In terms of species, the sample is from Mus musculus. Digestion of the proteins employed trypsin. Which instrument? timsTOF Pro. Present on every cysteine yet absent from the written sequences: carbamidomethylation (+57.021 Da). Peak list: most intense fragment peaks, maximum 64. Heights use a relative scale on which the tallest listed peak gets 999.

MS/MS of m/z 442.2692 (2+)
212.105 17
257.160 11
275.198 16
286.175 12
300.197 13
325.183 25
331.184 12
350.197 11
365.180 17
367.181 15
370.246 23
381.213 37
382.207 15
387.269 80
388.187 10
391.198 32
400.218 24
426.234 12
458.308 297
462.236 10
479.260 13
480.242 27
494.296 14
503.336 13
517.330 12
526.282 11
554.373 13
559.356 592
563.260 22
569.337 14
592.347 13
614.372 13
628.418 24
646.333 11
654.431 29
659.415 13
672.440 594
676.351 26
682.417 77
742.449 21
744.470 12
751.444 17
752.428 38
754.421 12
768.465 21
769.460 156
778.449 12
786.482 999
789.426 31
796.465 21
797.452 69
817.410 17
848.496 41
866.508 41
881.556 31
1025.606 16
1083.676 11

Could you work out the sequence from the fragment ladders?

The precursor, m/z 442.2692 with charge state 2+, has neutral mass 882.524 Da.

Stepping through the y ions from the C-terminus, beginning from water plus a proton (19.018):
y 387.269: +368.251 = an unread stretch
y 458.308: +71.039 = A
y 559.356: +101.048 = T
y 672.440: +113.084 = L/I
y 786.482: +114.042 = N
Mass difference, last y ion to MH+: 97.05 = P

Start at 1.007 (a proton) and follow the b series from the N-terminus:
b2 212.105: +211.098 = tentatively N + P, order unknown
b3 325.183: +113.078 = L/I
b4 426.234: +101.051 = T

These steps get as far as PNLTA[368.251 Da], leaving the gaps open. Mass does not tell L from I, so L stands for either.

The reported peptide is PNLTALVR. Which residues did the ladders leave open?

368.251: LVR, 368.254 by calculation
Calculated mass 882.529 Da; observed 882.524 Da.

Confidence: 0.99
Annotation:
  387.27 y3
  458.31 y4
  559.36 y5
  672.44 y6
  786.48 y7
  212.11 b2
  325.18 b3
  426.23 b4
  257.16 y2-NH3
  370.25 y3-NH3
  654.43 y6-H2O
  768.47 y7-H2O
  769.46 y7-NH3
  479.26 b5-H2O
  480.24 b5-NH3
  592.35 b6-H2O
  286.18 internal LTA
  400.22 internal NLTA